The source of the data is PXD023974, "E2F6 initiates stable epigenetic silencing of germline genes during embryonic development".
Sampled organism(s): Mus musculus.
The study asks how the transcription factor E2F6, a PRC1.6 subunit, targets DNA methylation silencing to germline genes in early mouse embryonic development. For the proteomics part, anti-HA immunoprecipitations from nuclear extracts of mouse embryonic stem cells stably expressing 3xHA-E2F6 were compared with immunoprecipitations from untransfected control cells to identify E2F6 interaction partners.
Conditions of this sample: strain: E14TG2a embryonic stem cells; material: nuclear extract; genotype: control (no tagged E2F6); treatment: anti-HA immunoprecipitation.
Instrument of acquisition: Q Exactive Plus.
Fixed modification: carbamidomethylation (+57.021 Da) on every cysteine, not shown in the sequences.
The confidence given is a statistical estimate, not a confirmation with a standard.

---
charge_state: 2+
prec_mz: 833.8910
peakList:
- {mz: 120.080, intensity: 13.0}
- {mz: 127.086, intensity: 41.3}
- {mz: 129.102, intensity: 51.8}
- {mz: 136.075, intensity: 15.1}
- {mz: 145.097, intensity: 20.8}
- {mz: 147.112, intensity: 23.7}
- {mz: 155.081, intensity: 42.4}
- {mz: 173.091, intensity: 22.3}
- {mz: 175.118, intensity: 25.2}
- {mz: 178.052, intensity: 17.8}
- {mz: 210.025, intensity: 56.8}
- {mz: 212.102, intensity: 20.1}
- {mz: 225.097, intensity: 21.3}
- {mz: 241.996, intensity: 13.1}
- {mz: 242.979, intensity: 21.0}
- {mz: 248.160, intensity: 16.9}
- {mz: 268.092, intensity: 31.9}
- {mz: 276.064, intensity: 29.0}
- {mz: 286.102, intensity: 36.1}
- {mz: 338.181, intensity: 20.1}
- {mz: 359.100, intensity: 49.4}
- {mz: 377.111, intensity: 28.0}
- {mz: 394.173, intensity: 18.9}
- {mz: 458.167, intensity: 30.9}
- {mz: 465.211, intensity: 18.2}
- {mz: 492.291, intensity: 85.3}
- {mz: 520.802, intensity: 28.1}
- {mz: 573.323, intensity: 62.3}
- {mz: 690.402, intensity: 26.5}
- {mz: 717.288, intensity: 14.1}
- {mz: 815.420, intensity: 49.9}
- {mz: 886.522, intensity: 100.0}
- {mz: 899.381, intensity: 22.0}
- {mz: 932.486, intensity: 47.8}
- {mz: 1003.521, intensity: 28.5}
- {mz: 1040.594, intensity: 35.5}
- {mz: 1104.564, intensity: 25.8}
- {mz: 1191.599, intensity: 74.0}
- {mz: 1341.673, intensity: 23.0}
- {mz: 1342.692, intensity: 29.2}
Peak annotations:
147.11	y(1)
394.17	y(3)
465.21	y(4)
932.49	y(9)
1003.52	y(10)
1104.56	y(11)
1191.60	y(12)
276.06	b(2)
377.11	b(3)
129.10	y(1)-H2O
359.10	b(3)-H2O
458.17	b(4)-H2O
717.29	b(7)-H2O
ID: DCTVSTAVPGTLACSK
Confidence: very strong, 99%
PTMs: only the fixed ones | Monoisotopic mass: 1665.7702 Da | Bond coverage: 9 of 15 | Organism: Mus musculus | Neutral mass: 1665.767 Da | Residues the ladder does not order: D1-C2, V8-L12, C14-S15